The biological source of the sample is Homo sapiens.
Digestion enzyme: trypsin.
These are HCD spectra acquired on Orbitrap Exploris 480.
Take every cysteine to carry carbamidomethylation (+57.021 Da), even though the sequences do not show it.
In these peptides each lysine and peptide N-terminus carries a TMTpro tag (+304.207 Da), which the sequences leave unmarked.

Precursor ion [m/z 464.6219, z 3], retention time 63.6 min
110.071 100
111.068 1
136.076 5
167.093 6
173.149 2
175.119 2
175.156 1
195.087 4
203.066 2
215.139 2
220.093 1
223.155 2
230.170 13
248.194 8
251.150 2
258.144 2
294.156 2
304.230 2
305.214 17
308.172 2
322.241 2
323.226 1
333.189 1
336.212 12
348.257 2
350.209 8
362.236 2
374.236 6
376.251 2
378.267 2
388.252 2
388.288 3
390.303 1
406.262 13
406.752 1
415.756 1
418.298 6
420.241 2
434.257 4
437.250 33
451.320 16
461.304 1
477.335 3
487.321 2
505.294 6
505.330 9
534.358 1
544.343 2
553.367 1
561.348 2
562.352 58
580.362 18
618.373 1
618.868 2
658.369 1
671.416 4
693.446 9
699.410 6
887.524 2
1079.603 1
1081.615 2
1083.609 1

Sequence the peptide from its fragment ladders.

With a charge of 3+, the precursor at m/z 464.6219 amounts to 1390.844 Da as a neutral molecule.

Starting from water plus a proton (19.018), the y series reads from the C-terminus:
y1 451.320: +432.302 = K(+304.21)
y2 580.362: +129.042 = E
y3 693.446: +113.084 = L/I
y5 887.524: +194.078 = a mass that would fit G + H
MH+ exceeds the last y ion by 504.33, corresponding to a mass that would fit L/I + S, or T + V, after taking off the terminal +304.21

Take a proton (1.007) as the start and read the b series from the N-terminus:
b1 406.262: +405.255 = T with the terminal +304.21
b2 505.330: +99.068 = V
b3 562.352: +57.022 = G
b4 699.410: +137.058 = H
Going from the last b ion to the whole peptide (MH+ minus water): 674.43 = a gap that this step does not resolve

The peptide matched here is TVGHLEK; its mass is calculated as 1390.843 Da. These steps cannot tell L from I.

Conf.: 99%
Ions assigned: {"110.071": "immonium H", "167.093": "int GH-CO", "195.087": "int GH", "223.155": "int HL-CO", "251.150": "int HL", "294.156": "int VGH", "305.214": "whole tag", "308.172": "int GHL", "350.209": "b(4)^2", "378.267": "a(1)", "406.262": "b(1)", "406.752": "b(5)^2", "415.756": "y(4)^2", "451.320": "y(1)", "477.335": "a(2)", "487.321": "b(2)-H2O", "505.330": "b(2)", "534.358": "a(3)", "544.343": "b(3)-H2O", "562.352": "b(3)", "580.362": "y(2)", "671.416": "a(4)", "693.446": "y(3)", "699.410": "b(4)", "887.524": "y(5)"}